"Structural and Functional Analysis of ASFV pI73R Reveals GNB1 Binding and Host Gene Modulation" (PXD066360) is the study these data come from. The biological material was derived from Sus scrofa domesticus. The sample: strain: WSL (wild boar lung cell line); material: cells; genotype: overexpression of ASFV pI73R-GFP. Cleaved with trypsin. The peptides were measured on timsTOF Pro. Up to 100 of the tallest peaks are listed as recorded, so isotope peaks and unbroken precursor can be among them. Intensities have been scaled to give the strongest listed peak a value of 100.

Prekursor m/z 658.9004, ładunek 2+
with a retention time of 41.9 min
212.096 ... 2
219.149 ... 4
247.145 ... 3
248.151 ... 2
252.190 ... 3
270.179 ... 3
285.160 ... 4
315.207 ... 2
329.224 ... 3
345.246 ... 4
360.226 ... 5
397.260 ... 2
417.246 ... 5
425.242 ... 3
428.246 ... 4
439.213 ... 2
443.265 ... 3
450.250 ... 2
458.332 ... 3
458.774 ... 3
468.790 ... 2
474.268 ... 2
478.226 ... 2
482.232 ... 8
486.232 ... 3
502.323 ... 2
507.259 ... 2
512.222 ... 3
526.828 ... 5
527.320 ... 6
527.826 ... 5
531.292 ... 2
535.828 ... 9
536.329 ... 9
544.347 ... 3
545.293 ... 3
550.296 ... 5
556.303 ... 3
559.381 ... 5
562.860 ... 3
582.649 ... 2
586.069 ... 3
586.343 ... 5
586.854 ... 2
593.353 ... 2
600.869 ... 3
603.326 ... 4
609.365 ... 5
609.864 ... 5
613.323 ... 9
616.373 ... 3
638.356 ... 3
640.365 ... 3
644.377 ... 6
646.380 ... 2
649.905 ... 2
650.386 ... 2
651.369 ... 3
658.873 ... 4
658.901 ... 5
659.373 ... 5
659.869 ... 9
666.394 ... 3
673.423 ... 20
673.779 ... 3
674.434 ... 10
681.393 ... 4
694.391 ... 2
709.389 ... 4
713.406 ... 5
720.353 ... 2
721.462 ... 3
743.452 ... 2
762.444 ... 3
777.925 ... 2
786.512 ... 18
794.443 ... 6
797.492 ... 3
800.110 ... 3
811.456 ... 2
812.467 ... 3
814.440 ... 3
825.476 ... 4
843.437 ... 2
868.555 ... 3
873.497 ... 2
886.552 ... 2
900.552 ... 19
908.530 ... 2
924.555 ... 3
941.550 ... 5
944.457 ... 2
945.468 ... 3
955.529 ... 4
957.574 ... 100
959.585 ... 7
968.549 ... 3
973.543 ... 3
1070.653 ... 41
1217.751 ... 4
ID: VFIGNLNTLVVK - 99%
Mods: none; Formula: C62H105N15O16; Calculated mass: 1315.7864 Da; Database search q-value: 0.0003
Assigned peaks:
219.149 → a2
247.145 → b2
345.246 → y3
360.226 → b3
417.246 → b4
428.246 → int. NTLV
458.332 → y4
526.828 → y10-H2O 2+
527.320 → y10-NH3 2+
527.826 → y10-NH3 2+ iso1
531.292 → b5
535.828 → y10 2+
536.329 → y10 2+ iso1
559.381 → y5
609.365 → y11 2+
609.864 → y11 2+ iso1
644.377 → b6
649.905 → precursor-H2O 2+
650.386 → precursor-NH3 2+
658.901 → precursor 2+
673.423 → y6
786.512 → y7
900.552 → y8
955.529 → b9-NH3
957.574 → y9
1070.653 → y10